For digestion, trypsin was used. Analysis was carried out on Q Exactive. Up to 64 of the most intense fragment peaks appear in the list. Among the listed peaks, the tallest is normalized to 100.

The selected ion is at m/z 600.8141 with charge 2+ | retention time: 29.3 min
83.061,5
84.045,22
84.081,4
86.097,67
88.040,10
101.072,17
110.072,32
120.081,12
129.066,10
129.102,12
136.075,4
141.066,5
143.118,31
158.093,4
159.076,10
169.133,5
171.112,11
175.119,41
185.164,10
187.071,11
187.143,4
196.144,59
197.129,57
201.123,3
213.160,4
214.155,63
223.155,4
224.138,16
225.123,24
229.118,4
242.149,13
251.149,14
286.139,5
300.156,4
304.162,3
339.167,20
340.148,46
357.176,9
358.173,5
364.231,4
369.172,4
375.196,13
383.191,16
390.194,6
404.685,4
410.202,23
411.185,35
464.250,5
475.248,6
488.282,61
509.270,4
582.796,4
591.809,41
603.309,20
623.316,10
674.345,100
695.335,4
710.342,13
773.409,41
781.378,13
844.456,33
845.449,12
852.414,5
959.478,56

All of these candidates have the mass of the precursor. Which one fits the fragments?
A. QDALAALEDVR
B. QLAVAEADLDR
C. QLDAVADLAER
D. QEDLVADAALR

C; QLDAVADLAER. b and y ions matched in the spectrum: 2 for A, 3 for B, 11 for C and 1 for D.

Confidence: 0.99
Labelled peaks:
  175.119 y1+
  304.162 y2+
  375.196 y3+
  488.282 y4+
  603.309 y5+
  674.345 y6+
  773.409 y7+
  844.456 y8+
  959.478 y9+
  242.149 b2+
  357.176 b3+
  158.093 y1-NH3+
  358.173 y3-NH3+
  224.138 b2-H2O+
  225.123 b2-NH3+
  339.167 b3-H2O+
  340.148 b3-NH3+
  410.202 b4-H2O+
  411.185 b4-NH3+
  509.270 b5-H2O+
  695.335 b7-H2O+
  101.072 a1+
  214.155 a2+
  591.809 precursor-H2O++
  143.118 internal AV-CO
  159.076 internal DA-CO
  171.112 internal AV
  187.071 internal DA
  201.123 internal LD-CO
  229.118 internal LD
  286.139 internal DAV
  300.156 internal LDA
  84.045 immonium E-H2O
  86.097 immonium L/I
  88.040 immonium D